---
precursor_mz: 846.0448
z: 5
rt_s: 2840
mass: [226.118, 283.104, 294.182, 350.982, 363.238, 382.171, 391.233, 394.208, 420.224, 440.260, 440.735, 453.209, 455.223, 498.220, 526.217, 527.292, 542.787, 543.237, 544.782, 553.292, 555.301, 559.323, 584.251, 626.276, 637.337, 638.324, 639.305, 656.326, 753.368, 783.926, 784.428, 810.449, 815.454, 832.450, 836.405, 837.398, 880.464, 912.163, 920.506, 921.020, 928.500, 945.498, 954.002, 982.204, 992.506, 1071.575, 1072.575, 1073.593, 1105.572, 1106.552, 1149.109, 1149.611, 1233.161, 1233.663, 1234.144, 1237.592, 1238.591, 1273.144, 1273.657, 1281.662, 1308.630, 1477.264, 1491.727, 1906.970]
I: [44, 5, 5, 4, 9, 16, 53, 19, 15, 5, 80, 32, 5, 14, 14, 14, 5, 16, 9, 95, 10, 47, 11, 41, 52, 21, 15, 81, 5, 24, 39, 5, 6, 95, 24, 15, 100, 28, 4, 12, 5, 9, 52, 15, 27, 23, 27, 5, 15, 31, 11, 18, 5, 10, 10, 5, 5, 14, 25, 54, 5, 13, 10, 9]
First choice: QAEDVLPPTSDQPLPDTKPLPPPQPPPVPAPQPQQSPAPR as its M+1 isotope - fairly confident, 90%
Modifications: none | Formula: C190H298N50O59 | Bond coverage: 12 of 39 | Source protein: Mediator of RNA polymerase II transcription subunit 9 (MED9, Q9NWA0) | Residues: 11-50 | Measured neutral mass: 4225.188 Da (M+1 peak) | Order taken from the database: Q1-V5, P8-Q12, P13-L14, P15-Q24, P26-V28, P29-A30, P31-Q32, P33-Q35, P37-R40
Annotated peaks: 880.464 = y8 | 832.450 = y16^2 | 553.292 = y10^2 | 656.326 = b6 | 440.735 = y8^2 | 1281.662 = b24^2 | 391.233 = internal-PPPV | 637.337 = y12^2 | 559.323 = internal-PPPVPA | 226.118 = internal-QP | 626.276 = internal-PPTSDQ | 784.428 = y15^2 iso1 | 912.163 = y26^3 | 1273.657 = y12 | 783.926 = y15^2 | 638.324 = b6-18 | 394.208 = internal-PAPQ | 543.237 = b5 | 1105.572 = y10 | 639.305 = b6-17 | 420.224 = internal-PPPQ | 982.204 = y28^3 | 1273.144 = b24-17^2 | 498.220 = internal-PPTSD | 526.217 = b5-17 | 527.292 = y5 | 1491.727 = b14 | 544.782 = y10-17^2 | 440.260 = y4 | 294.182 = internal-PPV | 753.368 = b7

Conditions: The material is from Homo sapiens. The digest was prepared with trypsin. Fragmentation was done with HCD.